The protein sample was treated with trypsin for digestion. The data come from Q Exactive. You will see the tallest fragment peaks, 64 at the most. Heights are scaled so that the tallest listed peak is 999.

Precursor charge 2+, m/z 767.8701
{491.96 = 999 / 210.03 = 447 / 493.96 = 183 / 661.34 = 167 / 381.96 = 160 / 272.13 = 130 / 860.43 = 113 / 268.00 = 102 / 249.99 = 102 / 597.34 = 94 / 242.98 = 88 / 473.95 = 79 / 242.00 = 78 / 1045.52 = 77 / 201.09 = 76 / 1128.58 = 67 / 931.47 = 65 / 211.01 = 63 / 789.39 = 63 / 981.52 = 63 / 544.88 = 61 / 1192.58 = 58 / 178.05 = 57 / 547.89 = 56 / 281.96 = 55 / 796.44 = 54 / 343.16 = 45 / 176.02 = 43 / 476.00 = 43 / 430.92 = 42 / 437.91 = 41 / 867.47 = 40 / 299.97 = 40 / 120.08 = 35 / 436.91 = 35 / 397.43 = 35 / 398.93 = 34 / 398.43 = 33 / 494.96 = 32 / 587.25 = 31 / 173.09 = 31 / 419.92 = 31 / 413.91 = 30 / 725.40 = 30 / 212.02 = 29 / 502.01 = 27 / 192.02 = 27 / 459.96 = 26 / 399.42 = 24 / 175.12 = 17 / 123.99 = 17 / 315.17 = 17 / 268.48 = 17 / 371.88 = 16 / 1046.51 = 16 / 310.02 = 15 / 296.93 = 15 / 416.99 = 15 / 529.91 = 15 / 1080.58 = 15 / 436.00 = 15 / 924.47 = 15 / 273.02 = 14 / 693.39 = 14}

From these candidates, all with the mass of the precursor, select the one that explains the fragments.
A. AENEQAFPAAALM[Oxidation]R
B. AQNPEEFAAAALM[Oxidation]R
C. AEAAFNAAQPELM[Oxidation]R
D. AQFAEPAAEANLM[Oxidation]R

C (AEAAFNAAQPELM[Oxidation]R).

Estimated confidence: high
Peak labels:
ion	m/z
y(5)	661.34
b(3)	272.13
y(7)	860.43
y(5)-CH4SO	597.34
y(9)	1045.52
b(2)	201.09
y(10)-CH4SO	1128.58
y(8)	931.47
y(6)	789.39
y(9)-CH4SO	981.52
y(10)	1192.58
y(7)-CH4SO	796.44
b(4)	343.16
imm(F)	120.08
b(6)-NH3	587.25
a(2)	173.09
y(6)-CH4SO	725.40
y(1)	175.12
a(4)	315.17